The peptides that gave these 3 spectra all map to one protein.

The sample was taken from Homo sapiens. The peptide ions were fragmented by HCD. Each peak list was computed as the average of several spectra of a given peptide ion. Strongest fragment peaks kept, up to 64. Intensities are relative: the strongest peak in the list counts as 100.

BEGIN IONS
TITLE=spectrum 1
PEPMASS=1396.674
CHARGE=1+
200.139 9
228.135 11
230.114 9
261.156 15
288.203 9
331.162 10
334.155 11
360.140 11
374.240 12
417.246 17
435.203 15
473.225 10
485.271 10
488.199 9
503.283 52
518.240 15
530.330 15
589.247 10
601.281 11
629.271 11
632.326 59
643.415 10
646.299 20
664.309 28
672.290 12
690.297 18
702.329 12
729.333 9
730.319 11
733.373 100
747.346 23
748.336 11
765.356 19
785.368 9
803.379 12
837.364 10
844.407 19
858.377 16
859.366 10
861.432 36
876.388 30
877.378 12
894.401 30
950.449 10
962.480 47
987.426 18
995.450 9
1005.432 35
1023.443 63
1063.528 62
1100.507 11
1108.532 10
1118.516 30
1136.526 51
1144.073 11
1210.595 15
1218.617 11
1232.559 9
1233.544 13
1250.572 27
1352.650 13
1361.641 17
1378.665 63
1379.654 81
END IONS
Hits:
  WFTTQTEELNK 99%
Peak labels: 733.373 = y6, 1379.654 = precursor-NH3, 1378.665 = precursor-H2O, 1023.443 = b8, 1063.528 = y9, 632.326 = y5, 503.283 = y4, 1136.526 = b9, 962.480 = y8, 861.432 = y7, 1005.432 = b8-H2O, 894.401 = b7, 876.388 = b7-H2O, 1118.516 = b9-H2O, 664.309 = b5, 1250.572 = b10, 747.346 = b6-H2O, 646.299 = b5-H2O, 844.407 = y7-NH3, 765.356 = b6, 435.203 = b3, 261.156 = y2, 1210.595 = y10, 1233.544 = b10-NH3, 374.240 = y3, 877.378 = b7-NH3, 334.155 = b2, 360.140 = int TEE, 228.135 = int LN, 748.336 = b6-NH3, 485.271 = y4-H2O, 1108.532 = a9, 331.162 = int TTQ, 473.225 = int TEEL, 995.450 = a8, 200.139 = int LN-CO, 488.199 = int QTEE, 230.114 = int TQ, 1232.559 = b10-H2O

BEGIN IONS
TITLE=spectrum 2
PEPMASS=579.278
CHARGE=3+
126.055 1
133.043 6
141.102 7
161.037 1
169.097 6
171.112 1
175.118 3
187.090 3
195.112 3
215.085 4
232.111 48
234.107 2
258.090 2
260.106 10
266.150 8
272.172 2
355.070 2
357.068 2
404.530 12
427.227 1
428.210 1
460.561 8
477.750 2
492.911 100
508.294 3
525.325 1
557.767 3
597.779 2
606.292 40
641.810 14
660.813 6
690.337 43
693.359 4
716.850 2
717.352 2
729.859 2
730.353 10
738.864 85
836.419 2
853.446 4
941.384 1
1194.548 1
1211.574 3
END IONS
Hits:
  C[+57.0215]VPPAPC[+57.0215]TPC[+57.0215]APRPR 99%
Peak labels: 492.911 = y13³⁺, 738.864 = y13²⁺, 232.111 = a2, 690.337 = y12²⁺, 606.292 = y10²⁺, 641.810 = y11²⁺, 260.106 = b2, 730.353 = y13-NH3²⁺, 460.561 = y12³⁺, 266.150 = int PPA, 141.102 = int PA-CO, 169.097 = int PA, 133.043 = a1, 853.446 = y7, 1211.574 = y10, 557.767 = y9²⁺, 508.294 = y4-NH3, 195.112 = int PP, 175.118 = y1, 729.859 = y13-H2O²⁺, 836.419 = y7-NH3, 477.750 = y8²⁺, 597.779 = y10-NH3²⁺, 272.172 = y2, 258.090 = int PC[+57.0215], 427.227 = y7²⁺, 1194.548 = y10-NH3, 525.325 = y4

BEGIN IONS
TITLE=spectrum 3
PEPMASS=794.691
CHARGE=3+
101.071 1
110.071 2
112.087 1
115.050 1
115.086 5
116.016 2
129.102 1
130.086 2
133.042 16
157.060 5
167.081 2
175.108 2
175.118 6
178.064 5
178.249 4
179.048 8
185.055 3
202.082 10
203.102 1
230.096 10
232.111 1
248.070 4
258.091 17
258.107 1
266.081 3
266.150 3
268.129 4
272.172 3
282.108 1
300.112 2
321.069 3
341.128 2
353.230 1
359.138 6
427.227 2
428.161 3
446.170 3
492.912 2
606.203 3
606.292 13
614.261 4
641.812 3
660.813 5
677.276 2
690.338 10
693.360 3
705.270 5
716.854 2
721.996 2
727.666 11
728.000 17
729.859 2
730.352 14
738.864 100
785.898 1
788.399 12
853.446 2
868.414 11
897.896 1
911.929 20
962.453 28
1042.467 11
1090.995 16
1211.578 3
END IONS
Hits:
  SNPC[+57.0215]TSC[+57.0215]VPPAPC[+57.0215]TPC[+57.0215]APRPR 99%
Peak labels: 738.864 = y13²⁺, 962.453 = y17²⁺, 911.929 = y16²⁺, 728.000 = y19³⁺ isotope, 258.091 = int PC[+57.0215], 1090.995 = y19²⁺, 133.042 = Imm-C(cam), 730.352 = y13-NH3²⁺, 606.292 = y10²⁺, 788.399 = y14²⁺, 727.666 = y19³⁺, 868.414 = y15²⁺, 1042.467 = y18²⁺, 690.338 = y12²⁺, 202.082 = b2, 230.096 = int PC[+57.0215]-CO, 359.138 = int PC[+57.0215]T, 175.118 = y1, 705.270 = int PC[+57.0215]TSC[+57.0215]V, 248.070 = int SC[+57.0215], 1211.578 = y10, 266.150 = int PPA, 272.172 = y2, 606.203 = int PC[+57.0215]TSC[+57.0215], 446.170 = int PC[+57.0215]TS, 641.812 = y11²⁺, 185.055 = b2-NH3, 853.446 = y7, 427.227 = y7²⁺, 341.128 = int PC[+57.0215]T-H2O, 729.859 = y13-H2O²⁺, 282.108 = b3-NH3, 112.087 = Imm-R-NH3

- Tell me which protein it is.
  Keratin, type I cuticular Ha1 (KRT31, Q15323).

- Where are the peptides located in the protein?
  WFTTQTEELNK (246-256), SNPCTSCVPPAPCTPCAPRPR (387-407), CVPPAPCTPCAPRPR (393-407).

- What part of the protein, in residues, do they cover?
  Covered: 32 of 416 residues = 8%.